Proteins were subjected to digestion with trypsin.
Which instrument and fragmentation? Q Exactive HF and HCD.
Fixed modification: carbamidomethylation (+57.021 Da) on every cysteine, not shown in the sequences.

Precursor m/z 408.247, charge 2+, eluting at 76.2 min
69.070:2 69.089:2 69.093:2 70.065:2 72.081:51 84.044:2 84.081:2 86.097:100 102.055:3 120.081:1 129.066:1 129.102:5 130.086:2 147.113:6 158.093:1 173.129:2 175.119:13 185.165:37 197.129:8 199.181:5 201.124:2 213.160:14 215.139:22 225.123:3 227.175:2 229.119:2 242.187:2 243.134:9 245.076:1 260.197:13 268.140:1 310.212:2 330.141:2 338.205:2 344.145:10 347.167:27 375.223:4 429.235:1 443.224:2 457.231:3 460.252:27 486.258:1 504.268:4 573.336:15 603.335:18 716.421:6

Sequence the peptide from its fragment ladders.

The precursor m/z of 408.247 at charge 2+ translates to a neutral mass of 814.479 Da.

Series: y; read from: C-terminus; start: water plus a proton (19.018):
y1 147.113: +128.095 = K
y2 260.197: +113.084 = L/I
y3 375.223: +115.026 = D
y4 504.268: +129.045 = E
y5 603.335: +99.067 = V
y6 716.421: +113.086 = L/I
Spacing between the final y ion and MH+: 99.07 = V

The matching peptide is VLVEDLK; 814.480 Da is its calculated mass. These steps cannot tell L from I.

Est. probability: 0.99
Fragment ions:
147.113  y1
260.197  y2
375.223  y3
504.268  y4
603.335  y5
716.421  y6
213.160  b2
129.102  y1-H2O
130.086  y1-NH3
242.187  y2-H2O
486.258  y4-H2O
185.165  a2
201.124  internal VE-CO
229.119  internal VE
245.076  internal ED
344.145  internal VED
457.231  internal LVED
72.081  Imm-V
84.044  Imm-E-H2O
84.081  Imm-K-NH3
86.097  Imm-L/I
102.055  Imm-E